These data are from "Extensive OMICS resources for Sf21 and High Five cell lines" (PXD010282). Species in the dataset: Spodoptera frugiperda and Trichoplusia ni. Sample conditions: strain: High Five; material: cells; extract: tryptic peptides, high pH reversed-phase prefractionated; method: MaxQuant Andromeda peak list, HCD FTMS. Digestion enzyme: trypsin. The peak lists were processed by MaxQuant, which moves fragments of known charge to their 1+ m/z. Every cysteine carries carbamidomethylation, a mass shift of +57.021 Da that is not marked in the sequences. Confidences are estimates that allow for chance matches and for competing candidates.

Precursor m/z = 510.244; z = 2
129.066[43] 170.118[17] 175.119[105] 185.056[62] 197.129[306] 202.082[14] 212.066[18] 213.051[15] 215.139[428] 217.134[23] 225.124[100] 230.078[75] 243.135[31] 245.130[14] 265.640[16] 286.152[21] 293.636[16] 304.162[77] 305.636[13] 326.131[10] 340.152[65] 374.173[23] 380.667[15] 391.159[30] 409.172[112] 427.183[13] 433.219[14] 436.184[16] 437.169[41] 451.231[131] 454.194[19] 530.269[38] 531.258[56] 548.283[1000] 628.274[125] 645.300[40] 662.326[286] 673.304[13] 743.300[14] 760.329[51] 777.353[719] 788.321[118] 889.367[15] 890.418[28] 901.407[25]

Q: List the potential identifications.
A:
#1 EIDNPFER, 99%

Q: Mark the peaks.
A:
* 175.119 = y1
* 202.082 = internal-DN-CO
* 215.139 = a2
* 217.134 = internal-PF-CO
* 225.124 = b2-H2O
* 230.078 = internal-DN
* 243.135 = b2
* 245.130 = internal-PF
* 265.640 = y4-H2O++
* 286.152 = y2-H2O
* 304.162 = y2
* 340.152 = b3-H2O
* 374.173 = internal-PFE
* 380.667 = y6-NH3++
* 433.219 = y3-H2O
* 451.231 = y3
* 454.194 = b4-H2O
* 530.269 = y4-H2O
* 531.258 = y4-NH3
* 548.283 = y4
* 645.300 = y5-NH3
* 662.326 = y5
* 760.329 = y6-NH3
* 777.353 = y6

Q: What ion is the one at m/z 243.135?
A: m/z 243.135 represents b2, namely the first 2 residues (EI), charge 1+.

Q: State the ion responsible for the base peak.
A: The ion y4 accounts for m/z 548.283: the last 4 residues (PFER), charge 1+.

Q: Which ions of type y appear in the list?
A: y1, y2, y3, y4, y5 and y6.